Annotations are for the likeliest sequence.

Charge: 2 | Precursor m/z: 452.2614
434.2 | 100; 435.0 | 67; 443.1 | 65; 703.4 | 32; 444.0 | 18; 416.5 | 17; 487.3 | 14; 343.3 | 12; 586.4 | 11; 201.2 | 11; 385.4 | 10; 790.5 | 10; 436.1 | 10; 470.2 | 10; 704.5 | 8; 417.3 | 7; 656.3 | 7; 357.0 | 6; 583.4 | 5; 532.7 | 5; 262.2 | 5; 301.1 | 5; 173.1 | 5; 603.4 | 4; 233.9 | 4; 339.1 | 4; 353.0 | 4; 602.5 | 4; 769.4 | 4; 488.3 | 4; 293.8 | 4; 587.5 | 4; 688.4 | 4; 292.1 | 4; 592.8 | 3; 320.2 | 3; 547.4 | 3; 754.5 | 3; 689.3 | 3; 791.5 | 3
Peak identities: 262.2: y2, 602.5: y5, 703.4: y6, 790.5: y7, 201.2: b2, 343.3: y6-H2O++, 173.1: a2, 443.1: precursor-H2O++, 704.5: y6 isotope, 791.5: y7 isotope
Peptide candidates: {"LSTNLIS[+27.9949]K": "90%"}
PTMs: formylation on S7 | Calculated mass: 902.5073 Da | Bond coverage: 4 of 7 | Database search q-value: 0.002 | Source protein: SWI/SNF global transcription activator complex subunit SWP82 (SWP82, P43554) | Residues the ladder does not order: N4-I6, S7-K8

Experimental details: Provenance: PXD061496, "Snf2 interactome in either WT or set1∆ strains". The sample is from Saccharomyces cerevisiae. The study asks whether the histone H3K4 methyltransferase complex SET1C/COMPASS interacts with and methylates the SWI/SNF remodeler subunit Snf2 in vivo. GFP-tagged Snf2 was affinity-purified with GFP nanobodies from wild-type and set1 deletion yeast strains (three biological replicates each, plus untagged controls), and co-purifying proteins and modifications were identified by LC-MS/MS. The sample: material: Snf2-GFP affinity purification; extract: GFP nanobody pull-down, in-gel trypsin digest. Digestion: trypsin. Tandem mass spectra were obtained on Orbitrap Fusion. The fragment scans are low resolution (about ±0.5 m/z).